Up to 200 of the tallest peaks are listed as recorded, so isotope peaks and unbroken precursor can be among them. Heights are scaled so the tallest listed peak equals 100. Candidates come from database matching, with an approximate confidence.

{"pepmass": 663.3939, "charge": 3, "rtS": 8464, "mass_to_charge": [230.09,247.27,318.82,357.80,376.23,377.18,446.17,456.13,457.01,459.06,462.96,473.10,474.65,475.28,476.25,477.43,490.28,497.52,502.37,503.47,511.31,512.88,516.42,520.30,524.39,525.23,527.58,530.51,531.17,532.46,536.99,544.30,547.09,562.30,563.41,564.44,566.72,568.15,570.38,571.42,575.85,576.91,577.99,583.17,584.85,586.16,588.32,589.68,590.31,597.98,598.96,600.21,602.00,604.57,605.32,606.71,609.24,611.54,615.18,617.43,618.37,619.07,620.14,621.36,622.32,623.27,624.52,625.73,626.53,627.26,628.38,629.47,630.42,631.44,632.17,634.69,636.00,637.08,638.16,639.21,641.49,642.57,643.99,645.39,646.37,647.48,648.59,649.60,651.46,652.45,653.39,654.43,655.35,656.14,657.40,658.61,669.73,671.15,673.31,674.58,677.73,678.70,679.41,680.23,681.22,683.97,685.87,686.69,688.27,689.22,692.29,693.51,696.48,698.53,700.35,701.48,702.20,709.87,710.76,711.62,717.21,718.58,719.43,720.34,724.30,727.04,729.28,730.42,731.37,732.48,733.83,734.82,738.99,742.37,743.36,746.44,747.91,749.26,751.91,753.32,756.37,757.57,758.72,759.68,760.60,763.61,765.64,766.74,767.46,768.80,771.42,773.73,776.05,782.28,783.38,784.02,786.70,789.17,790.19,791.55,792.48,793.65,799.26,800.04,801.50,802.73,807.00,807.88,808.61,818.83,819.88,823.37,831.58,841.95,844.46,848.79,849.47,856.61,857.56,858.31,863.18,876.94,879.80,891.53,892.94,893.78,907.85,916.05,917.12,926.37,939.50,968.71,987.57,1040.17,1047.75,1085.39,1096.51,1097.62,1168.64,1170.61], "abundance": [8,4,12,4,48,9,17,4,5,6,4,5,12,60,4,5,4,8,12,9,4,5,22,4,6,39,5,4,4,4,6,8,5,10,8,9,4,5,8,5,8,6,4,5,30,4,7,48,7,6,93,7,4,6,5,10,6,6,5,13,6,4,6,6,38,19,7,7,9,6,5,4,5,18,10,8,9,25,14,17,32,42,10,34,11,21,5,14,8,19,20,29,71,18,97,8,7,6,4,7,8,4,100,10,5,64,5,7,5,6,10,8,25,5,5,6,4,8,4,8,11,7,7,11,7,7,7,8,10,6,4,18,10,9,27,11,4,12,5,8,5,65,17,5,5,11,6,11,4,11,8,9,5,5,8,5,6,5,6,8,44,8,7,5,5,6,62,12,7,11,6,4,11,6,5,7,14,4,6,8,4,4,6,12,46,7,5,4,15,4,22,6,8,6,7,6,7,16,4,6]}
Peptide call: [TMT6plex]-LNLSPHGTFLGFVK[TMT6plex], firm
PTMs: a TMT 6/10/11-plex tag on the N-terminus and a TMT 6/10/11-plex tag on K14
Formula: C89[13C]8H152N20[15N]2O22
Theoretical neutral mass: 1987.1661 Da
Mass error: -3.1 ppm
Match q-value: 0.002
Precursor neutral mass: 1987.160 Da
Peak annotations: y4 at 679.41; b4 at 657.40; b9^2 at 598.96; b10^2 at 655.35; b12^2 at 757.57; b11^2 at 683.97; b13^2 at 807.00; y2 at 475.28; y1 at 376.23; y5 at 792.48; b8^2 at 525.23; y3 at 622.32; y6 at 939.50; b8-H2O^2 at 516.42; y3 iso1 at 623.27; y8 at 1097.62; b6 at 891.53; b7^2 at 474.65; y4 iso1 at 680.23; y1 iso1 at 377.18; y5 iso1 at 793.65; b3 at 570.38; y2 iso1 at 476.25

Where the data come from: Sample origin: Homo sapiens. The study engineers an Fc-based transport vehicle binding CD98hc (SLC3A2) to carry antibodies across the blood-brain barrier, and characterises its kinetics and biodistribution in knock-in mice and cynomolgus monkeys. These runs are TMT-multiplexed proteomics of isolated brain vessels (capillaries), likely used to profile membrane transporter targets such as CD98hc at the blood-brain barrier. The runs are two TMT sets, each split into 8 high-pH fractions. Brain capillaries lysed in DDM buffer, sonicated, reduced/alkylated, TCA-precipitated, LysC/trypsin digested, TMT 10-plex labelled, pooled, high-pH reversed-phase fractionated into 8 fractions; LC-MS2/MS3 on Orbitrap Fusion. The digest was prepared with trypsin. The measurements used Orbitrap Fusion as the mass spectrometer and CID for fragmentation. The fragment scans are low resolution (about ±0.5 m/z).